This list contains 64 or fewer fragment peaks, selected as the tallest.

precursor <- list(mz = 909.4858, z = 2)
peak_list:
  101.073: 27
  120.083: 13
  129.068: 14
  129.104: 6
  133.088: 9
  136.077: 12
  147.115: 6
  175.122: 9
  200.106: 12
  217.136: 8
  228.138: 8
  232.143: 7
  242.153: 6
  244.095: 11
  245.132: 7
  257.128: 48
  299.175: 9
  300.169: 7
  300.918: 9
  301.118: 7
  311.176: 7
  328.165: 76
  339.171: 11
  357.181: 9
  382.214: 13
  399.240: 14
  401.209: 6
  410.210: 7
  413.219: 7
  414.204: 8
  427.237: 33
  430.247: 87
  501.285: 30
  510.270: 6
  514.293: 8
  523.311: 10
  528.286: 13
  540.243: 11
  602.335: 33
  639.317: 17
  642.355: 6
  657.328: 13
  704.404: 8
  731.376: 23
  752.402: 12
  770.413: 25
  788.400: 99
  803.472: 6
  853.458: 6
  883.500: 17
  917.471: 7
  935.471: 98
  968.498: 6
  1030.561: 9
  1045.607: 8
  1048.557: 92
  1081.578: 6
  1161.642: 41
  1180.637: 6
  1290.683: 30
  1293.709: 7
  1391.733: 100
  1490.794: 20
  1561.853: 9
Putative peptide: GAQAVTEILFGETAPTGR
ID confidence: 99%
Competing matches: none
Mods: none | Chemical formula: C79H128N22O27 | Mass error: +13.8 ppm | Explained intensity: 82% | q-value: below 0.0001 | Observed mass: 1816.957 Da | Residues the ladder does not order: G1-A2, P15-T16
Annotated peaks: y1 175.122; y2 232.143; y4 430.247; y5 501.285; y6 602.335; y7 731.376; y8 788.400; y9 935.471; y10 1048.557; y11 1161.642; y12 1290.683; y13 1391.733; y14 1490.794; y15 1561.853; b2 129.068; b3 257.128; b4 328.165; b5 427.237; b6 528.286; b7 657.328; b8 770.413; b9 883.500; b10 1030.561; y4-NH3 413.219; b5-NH3 410.210; b6-H2O 510.270; b7-H2O 639.317; b8-H2O 752.402; a2 101.073; a4 300.169; a5 399.240; internal-AQ 200.106; internal-QAV 299.175; internal-AVTE 401.209; imm. F 120.083

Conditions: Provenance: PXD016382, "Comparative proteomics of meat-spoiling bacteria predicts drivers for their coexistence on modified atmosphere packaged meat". Sample details: material: bacterial cells; medium: meat simulation medium; time: exponential growth phase. The proteins were cleaved with trypsin. Mass spectrometer: Q Exactive HF-X. Fragmentation method: HCD.